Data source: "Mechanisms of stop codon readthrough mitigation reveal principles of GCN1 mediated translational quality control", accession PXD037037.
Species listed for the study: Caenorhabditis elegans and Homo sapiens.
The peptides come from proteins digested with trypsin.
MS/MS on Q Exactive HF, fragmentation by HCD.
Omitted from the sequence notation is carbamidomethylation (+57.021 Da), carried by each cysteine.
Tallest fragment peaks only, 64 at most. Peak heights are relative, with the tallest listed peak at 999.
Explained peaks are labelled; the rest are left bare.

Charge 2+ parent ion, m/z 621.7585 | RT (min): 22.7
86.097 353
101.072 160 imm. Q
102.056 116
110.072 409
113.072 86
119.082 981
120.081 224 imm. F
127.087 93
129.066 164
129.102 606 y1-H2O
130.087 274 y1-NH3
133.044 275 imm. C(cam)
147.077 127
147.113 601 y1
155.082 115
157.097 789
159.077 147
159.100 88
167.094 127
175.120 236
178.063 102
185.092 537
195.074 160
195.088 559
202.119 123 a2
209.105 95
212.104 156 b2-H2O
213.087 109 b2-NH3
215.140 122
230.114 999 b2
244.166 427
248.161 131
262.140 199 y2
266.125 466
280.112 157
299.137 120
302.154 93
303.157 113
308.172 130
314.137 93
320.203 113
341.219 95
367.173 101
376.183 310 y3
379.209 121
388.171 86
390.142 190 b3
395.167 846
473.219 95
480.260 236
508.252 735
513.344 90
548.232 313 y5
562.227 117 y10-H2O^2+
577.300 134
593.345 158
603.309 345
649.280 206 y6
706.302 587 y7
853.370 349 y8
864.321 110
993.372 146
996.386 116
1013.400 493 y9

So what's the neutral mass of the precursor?
Multiplying (m/z − 1.00728) by 2 gives a neutral mass of 1241.502 Da.

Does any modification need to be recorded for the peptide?
No, none.

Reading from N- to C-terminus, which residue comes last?
That is lysine (K).

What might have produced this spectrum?
TQCFGTGDNDK
Confidence in the match: 99%

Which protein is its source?
Uncharacterized protein F42H10.2 (F42H10.2, P34415, Caenorhabditis elegans), residues 104 to 114.

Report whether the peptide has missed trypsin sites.
It has none.